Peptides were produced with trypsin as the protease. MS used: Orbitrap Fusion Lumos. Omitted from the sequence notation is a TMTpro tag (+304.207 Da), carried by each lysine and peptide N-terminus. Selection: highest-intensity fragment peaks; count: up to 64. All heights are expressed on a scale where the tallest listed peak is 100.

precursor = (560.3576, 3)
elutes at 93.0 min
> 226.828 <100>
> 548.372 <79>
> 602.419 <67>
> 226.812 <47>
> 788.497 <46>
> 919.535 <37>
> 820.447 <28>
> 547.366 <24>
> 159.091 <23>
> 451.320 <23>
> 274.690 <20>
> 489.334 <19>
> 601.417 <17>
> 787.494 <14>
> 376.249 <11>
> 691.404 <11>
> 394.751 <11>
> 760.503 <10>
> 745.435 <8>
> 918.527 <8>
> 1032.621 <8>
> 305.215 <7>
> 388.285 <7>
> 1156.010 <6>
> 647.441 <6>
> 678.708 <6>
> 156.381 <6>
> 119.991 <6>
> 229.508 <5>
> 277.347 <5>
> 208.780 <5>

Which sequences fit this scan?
{"AILWMIVPK": "99%"}

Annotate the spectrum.
y2 (548.37), b3 (602.42), b4 (788.50), b5 (919.54), imm W (159.09), y1 (451.32), y2^2 (274.69), b2 (489.33), b1 (376.25), a4 (760.50), b6 (1032.62), cleaved tag (305.22), y3 (647.44)

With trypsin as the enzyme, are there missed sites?
No missed cleavages.

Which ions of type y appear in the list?
y1, y2 and y3.

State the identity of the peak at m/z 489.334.
m/z 489.334 represents b2, namely the first 2 residues (AI), charge 1+.